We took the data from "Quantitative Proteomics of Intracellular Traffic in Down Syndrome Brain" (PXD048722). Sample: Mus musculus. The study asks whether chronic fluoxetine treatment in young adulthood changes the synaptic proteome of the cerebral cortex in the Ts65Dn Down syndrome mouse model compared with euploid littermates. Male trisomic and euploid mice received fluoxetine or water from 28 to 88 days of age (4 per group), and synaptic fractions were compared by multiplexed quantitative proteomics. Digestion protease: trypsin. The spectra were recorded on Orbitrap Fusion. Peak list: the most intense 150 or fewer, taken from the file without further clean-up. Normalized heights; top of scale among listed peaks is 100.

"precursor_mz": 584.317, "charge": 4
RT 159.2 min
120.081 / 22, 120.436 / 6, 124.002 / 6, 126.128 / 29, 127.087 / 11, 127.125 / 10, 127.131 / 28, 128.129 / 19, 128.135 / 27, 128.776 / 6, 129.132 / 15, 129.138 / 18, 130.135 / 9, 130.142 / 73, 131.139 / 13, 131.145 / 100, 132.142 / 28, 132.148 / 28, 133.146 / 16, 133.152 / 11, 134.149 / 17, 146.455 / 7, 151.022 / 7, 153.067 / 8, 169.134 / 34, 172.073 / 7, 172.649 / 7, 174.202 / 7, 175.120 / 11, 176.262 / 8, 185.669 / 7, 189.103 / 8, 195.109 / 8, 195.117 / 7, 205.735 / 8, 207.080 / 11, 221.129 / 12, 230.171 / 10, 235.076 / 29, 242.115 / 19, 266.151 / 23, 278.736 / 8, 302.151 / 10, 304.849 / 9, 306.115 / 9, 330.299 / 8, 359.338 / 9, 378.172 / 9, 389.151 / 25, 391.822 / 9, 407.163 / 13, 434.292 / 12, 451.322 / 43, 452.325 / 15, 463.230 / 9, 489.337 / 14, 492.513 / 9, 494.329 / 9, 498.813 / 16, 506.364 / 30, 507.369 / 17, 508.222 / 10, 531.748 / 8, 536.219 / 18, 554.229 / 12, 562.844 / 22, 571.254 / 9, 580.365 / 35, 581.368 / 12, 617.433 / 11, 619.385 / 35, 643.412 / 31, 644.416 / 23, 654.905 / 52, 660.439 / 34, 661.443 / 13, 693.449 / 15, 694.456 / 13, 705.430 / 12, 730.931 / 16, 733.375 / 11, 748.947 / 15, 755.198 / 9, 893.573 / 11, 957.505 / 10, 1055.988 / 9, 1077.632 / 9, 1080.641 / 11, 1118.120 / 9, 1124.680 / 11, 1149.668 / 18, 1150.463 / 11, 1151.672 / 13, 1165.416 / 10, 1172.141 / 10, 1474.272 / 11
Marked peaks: y1+ at 175.12 | y4++ at 434.29 | y5++ at 498.81 | y6+ at 1124.68 | y6++ at 562.84 | y7++ at 619.39 | y8++ at 654.91 | y9++ at 705.43 | y10++ at 748.95 | b2+ at 235.08 | b3+ at 306.12 | b4+ at 407.16 | b5+ at 554.23 | b3-CH4SO+ at 242.12 | b4-H2O+ at 389.15 | b5-H2O+ at 536.22 | a2+ at 207.08 | Imm-F at 120.08 | tag reporter at 126.13 | tag reporter at 127.13 | tag reporter at 127.13 | tag reporter at 128.13 | tag reporter at 128.14 | tag reporter at 129.13 | tag reporter at 129.14 | tag reporter at 130.14 | tag reporter at 130.14 | tag reporter at 131.14 | tag reporter at 131.15 | tag reporter at 132.14 | tag reporter at 132.15 | tag reporter at 133.15 | tag reporter at 133.15 | tag reporter at 134.15
Top candidate: M(+15.99)SATFIGNSTAIQELFK(+304.21)R
Assignment confidence: 99%
Elemental formula: C97[13C]7H169N25[15N]2O31S | Calculated monoisotopic mass: 2333.2374 Da | Intensity explained: 50% | Residues whose order the peaks leave open: M1-S2, I6-N8, L15-K17